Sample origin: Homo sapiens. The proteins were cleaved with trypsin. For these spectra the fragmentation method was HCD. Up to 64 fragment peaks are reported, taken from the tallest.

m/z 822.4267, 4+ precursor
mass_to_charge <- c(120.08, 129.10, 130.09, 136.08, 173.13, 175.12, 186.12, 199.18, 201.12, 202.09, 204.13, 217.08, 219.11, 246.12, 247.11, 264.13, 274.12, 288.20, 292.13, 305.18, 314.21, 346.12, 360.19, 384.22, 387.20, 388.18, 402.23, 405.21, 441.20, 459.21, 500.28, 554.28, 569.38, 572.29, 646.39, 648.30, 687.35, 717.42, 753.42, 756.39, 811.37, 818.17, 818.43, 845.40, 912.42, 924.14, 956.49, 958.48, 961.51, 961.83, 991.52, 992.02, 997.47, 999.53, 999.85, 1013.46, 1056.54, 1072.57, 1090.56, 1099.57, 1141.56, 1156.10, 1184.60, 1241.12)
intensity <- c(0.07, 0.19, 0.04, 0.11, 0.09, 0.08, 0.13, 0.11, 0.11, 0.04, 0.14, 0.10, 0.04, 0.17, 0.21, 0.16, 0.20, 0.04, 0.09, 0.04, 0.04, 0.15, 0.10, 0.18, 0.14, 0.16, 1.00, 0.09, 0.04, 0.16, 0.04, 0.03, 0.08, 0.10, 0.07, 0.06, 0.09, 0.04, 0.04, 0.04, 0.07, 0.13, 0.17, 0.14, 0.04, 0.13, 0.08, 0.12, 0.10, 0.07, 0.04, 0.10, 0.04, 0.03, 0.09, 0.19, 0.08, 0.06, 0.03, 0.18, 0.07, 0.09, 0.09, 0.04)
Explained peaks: y1-18 129.10, y1-17 130.09, Imm-Y 136.08, int. IS-28 173.13, y2-18 186.12, int. IS 201.12, y2 204.13, int. SE 217.08, a2 264.13, b2-18 274.12, b2 292.13, y3 305.18, int. IIS 314.21, int. SEE 346.12, y4-18 384.22, b3-18 387.20, b3-17 388.18, y4 402.23, b3 405.21, int. ISEE 459.21, b4-18 500.28, y6 648.30, y13^2 756.39, y7 811.37, prec-17^4 818.17, prec-17^4+i 818.43, b7-18 845.40, y8 912.42, b23^3 924.14, b8-18 958.48, y25^3 961.51, y17^2 991.52, y9 1013.46, b9-17 1072.57, y19-18^2 1090.56, y19^2 1099.57, y10 1141.56, y20^2 1156.10
Best candidate: QYIISEELISEGKWVKLEKTTYMDPTGK [firm, 99%]
Mods: none
Elemental formula: C149H236N34O47S
Calculated mass: 3285.6843 Da
Intensity explained: 72%
Protein: ADP-sugar pyrophosphatase (NUDT5, Q9UKK9)
Residues: 15-42
Residues the ladder does not order: Q1-Y2, I4-L8, S10-E11, G12-V15, K16-E18, G27-K28